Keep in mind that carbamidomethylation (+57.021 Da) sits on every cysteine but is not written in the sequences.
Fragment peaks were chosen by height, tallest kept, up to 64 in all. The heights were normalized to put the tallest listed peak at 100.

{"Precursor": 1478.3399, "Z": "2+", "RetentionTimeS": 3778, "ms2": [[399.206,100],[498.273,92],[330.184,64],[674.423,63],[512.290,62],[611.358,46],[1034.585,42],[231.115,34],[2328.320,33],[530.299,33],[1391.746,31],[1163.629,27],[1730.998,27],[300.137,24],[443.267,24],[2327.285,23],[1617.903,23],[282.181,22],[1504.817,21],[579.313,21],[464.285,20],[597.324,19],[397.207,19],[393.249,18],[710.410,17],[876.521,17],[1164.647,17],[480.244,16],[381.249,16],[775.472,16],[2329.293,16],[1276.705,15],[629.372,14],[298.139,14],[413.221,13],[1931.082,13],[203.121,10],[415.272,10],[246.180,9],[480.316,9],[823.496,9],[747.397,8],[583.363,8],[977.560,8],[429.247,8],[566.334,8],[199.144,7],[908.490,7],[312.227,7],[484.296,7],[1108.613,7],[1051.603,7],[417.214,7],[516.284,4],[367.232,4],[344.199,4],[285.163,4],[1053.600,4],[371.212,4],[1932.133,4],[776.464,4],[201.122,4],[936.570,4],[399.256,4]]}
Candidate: MVVLSVPAEVTVILLDIEGTTTPIAFVK (high)
PTMs: none
Elemental formula: C137H231N29O40S
Calculated monoisotopic mass: 2954.6654 Da
Intensity explained: 63%
Cleavages seen: 20 of 27
Organism: Homo sapiens
Order taken from the database: M1-V2, P7-V10, T11-V12, P23-I24, V27-K28
Assignments: 330.184 -> b3 | 674.423 -> y6 | 512.290 -> b5-H2O | 611.358 -> b6-H2O | 1034.585 -> y10 | 231.115 -> b2 | 530.299 -> b5 | 1391.746 -> y13 | 1163.629 -> y11 | 1730.998 -> y16 | 443.267 -> b4 | 2327.285 -> y22 | 1617.903 -> y15 | 282.181 -> internal PIA | 1504.817 -> y14 | 464.285 -> y4 | 597.324 -> internal PAEVTV | 397.207 -> internal VPAE | 393.249 -> y3 | 876.521 -> y8 | 775.472 -> y7 | 1276.705 -> y12 | 629.372 -> b6 | 298.139 -> internal PAE | 1931.082 -> y18 | 203.121 -> a2 | 415.272 -> a4 | 246.180 -> y2 | 977.560 -> y9 | 429.247 -> internal PIAF | 199.144 -> internal VV | 908.490 -> b9-H2O | 312.227 -> internal VVL | 1108.613 -> b11-H2O | 201.122 -> internal LS | 399.256 -> internal VVLS

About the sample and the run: The sample was taken from Homo sapiens. Digest: trypsin. Frag. method: HCD.